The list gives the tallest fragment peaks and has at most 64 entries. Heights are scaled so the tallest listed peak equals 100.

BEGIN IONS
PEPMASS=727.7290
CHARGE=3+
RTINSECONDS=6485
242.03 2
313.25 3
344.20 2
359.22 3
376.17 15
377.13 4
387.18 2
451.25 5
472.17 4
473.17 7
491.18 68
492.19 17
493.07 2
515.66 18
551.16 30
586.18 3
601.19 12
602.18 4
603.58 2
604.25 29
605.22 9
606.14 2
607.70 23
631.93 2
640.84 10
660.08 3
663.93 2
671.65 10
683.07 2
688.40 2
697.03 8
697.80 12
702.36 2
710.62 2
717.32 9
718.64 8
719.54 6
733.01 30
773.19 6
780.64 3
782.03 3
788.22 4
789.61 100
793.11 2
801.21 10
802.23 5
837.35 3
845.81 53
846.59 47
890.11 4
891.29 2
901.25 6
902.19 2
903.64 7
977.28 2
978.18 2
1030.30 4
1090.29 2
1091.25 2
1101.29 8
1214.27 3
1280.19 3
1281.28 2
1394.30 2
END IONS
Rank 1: (tmt)-ELETVC(triox)NDVLALLDK(tmt) (85%)
Chemical formula: C88[13C]8H163N19[15N]2O33S
Calculated mass: 2180.1652 Da
Error: -0.0 ppm
Cleavages seen: 10 of 14
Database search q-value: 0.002
From protein: 14-3-3 protein eta (Ywhah, P68510)
Location: 92-106
Organism: Mus musculus
Observed mass: 2180.165 Da
Residues whose order the peaks leave open: E1-L2, C6-V9
Interpreted peaks: y1 376.17 | y2 491.18 | y3 604.25 | y4 717.32 | y6 2+ 451.25 | b2 472.17 | b3 601.19 | b4 702.36 | b5 801.21 | b9 2+ 640.84 | b10 2+ 697.80 | b11 2+ 733.01 | b12 2+ 789.61 | b13 2+ 845.81 | y2-H2O 473.17 | y3-H2O 586.18 | y1 isotope 377.13 | y2 isotope 492.19 | b3 isotope 602.18 | y3 isotope 605.22 | b5 isotope 802.23

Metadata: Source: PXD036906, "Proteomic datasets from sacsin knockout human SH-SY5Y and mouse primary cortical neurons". The analysed material came from Mus musculus. Proteins were proteolysed with trypsin. Fragmentation by CID. Fragments were measured at unit resolution, so match them within 0.5 m/z.